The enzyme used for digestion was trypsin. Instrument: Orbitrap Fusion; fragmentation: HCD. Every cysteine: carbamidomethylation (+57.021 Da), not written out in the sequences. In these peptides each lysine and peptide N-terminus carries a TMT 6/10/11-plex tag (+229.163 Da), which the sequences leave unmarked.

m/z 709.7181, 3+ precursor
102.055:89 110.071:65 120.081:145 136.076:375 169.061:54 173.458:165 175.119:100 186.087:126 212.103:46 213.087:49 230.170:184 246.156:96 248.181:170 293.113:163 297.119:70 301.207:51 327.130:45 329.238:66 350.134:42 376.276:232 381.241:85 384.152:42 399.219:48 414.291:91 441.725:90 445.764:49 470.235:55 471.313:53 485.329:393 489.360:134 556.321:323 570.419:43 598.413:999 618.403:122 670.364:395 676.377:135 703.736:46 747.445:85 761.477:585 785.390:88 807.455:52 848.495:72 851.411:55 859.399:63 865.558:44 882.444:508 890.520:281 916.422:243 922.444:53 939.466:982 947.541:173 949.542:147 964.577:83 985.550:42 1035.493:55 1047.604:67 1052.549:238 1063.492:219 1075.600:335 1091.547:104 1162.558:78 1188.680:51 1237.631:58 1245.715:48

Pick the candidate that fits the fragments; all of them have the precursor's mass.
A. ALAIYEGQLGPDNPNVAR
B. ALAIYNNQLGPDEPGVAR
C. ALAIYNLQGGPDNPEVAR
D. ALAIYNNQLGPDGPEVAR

Answer: A

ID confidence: high
Ions assigned: 102.055 immonium E, 136.076 immonium Y, 175.119 y1, 186.087 int(GQ), 212.103 int(NP), 213.087 int(PD), 230.170 whole tag, 246.156 y2, 293.113 int(YE), 301.207 b1, 327.130 int(PDN), 350.134 int(YEG), 384.152 int(GPDN), 414.291 b2, 441.725 y8²⁺, 470.235 y9²⁺, 485.329 b3, 556.321 y5, 570.419 a4, 598.413 b4, 670.364 y6, 761.477 b5, 785.390 y7, 882.444 y8, 890.520 b6, 922.444 y9-NH3, 939.466 y9, 947.541 b7, 1047.604 a8, 1052.549 y10, 1075.600 b8, 1188.680 b9, 1237.631 y12, 1245.715 b10